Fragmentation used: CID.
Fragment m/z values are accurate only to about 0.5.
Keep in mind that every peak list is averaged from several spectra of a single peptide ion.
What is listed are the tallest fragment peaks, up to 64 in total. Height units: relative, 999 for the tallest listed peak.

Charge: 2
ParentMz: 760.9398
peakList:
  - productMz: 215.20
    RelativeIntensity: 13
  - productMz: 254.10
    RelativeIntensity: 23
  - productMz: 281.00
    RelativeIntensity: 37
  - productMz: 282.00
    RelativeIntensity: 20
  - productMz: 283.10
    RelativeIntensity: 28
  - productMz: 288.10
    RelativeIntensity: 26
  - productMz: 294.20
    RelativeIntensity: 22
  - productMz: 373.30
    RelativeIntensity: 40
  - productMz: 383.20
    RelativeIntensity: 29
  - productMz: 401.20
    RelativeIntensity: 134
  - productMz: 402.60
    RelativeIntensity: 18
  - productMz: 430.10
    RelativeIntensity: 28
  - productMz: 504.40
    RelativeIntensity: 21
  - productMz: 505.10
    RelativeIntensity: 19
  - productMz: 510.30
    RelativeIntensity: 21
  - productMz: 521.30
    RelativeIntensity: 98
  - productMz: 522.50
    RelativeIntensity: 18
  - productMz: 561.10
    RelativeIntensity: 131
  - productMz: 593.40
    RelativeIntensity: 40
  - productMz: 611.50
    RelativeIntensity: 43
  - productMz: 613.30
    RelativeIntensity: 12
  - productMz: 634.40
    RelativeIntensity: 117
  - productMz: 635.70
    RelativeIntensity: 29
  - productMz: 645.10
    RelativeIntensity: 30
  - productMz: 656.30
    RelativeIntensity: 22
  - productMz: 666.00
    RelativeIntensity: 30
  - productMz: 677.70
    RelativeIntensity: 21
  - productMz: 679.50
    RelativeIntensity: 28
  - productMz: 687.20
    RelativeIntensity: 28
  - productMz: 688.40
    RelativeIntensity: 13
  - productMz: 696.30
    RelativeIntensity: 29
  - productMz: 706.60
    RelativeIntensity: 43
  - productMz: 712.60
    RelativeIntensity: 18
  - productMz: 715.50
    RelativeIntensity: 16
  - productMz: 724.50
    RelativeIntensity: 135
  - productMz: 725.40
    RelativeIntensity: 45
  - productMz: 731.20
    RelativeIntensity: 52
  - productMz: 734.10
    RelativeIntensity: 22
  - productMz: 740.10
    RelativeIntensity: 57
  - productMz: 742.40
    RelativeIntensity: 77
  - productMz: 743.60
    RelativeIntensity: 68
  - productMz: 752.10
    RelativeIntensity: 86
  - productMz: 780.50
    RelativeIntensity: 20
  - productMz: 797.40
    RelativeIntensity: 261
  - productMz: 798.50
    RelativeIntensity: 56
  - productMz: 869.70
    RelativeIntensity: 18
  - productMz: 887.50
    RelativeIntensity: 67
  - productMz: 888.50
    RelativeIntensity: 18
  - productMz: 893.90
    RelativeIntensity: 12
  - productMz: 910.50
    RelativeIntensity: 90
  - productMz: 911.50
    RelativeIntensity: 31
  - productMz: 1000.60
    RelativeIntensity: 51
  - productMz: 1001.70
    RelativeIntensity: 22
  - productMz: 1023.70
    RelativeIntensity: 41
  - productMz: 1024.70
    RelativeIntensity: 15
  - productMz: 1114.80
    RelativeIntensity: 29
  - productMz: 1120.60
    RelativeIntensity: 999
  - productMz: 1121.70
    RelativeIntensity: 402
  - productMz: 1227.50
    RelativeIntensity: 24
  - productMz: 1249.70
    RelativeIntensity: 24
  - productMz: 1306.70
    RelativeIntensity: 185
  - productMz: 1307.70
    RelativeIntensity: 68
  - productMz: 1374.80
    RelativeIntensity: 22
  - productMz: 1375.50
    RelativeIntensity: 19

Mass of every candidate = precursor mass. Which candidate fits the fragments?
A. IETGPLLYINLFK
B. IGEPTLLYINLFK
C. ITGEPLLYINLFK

ITGEPLLYINLFK, choice C. The counts of b and y ions that match are 16 for A, 13 for B and 19 for C.

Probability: 99%
Marked peaks: b3-H2O 254.10, y2 294.20, a4 373.30, b4-H2O 383.20, b4 401.20, y4 521.30, y9++ 561.10, b6-H2O 593.40, y5 634.40, b7 724.50, b7 iso1 725.40, precursor-H2O++ 752.10, y6-NH3 780.50, y6 797.40, y6 iso1 798.50, b8 887.50, b8 iso1 888.50, y7 910.50, y7 iso1 911.50, b9 1000.60, b9 iso1 1001.70, y8 1023.70, y8 iso1 1024.70, y9 1120.60, y9 iso1 1121.70, y10 1249.70, y11 1306.70, y11 iso1 1307.70, b12 1374.80